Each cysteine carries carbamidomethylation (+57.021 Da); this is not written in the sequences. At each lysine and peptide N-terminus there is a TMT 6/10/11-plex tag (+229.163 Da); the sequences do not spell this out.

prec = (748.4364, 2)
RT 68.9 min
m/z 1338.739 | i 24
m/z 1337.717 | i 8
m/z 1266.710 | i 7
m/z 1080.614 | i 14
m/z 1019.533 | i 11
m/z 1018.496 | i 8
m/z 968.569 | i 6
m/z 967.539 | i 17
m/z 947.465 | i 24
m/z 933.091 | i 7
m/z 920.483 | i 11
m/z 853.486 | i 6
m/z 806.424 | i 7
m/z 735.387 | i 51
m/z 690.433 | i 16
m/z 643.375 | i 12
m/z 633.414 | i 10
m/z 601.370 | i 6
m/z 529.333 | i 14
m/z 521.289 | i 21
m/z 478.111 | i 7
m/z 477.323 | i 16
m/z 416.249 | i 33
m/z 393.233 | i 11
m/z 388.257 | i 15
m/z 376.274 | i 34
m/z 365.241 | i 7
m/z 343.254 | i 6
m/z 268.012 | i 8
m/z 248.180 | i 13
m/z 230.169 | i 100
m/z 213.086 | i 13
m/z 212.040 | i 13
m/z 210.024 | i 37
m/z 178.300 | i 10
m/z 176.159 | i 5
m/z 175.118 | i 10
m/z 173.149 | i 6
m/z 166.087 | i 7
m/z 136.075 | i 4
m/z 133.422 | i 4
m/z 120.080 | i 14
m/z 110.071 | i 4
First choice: WLNYGGVTK 99%
Calculated monoisotopic mass: 1494.8600 Da
Error: -1.2 ppm
Share of listed intensity explained: 46%
Protein's organism: Mus musculus
Neutral mass: 1494.858 Da
Order not shown by the fragments: none
Annotation: y1 376.274 | y2 477.323 | y4 633.414 | y5 690.433 | y6 853.486 | y7 967.539 | y8 1080.614 | b1 416.249 | b2 529.333 | b3 643.375 | b6 920.483 | a1 388.257 | imm Y 136.075 | cleaved tag 230.169

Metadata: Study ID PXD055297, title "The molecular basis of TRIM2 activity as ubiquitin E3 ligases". Species in the dataset: Homo sapiens and Mus musculus. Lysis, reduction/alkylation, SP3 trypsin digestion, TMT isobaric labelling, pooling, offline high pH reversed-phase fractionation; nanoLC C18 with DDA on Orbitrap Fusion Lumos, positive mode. Sample details: method: TMT isobaric labelling, high pH reversed-phase fractionation, nanoLC-MS/MS DDA; fraction: fraction 7. The protease used was trypsin. Frag. method: HCD.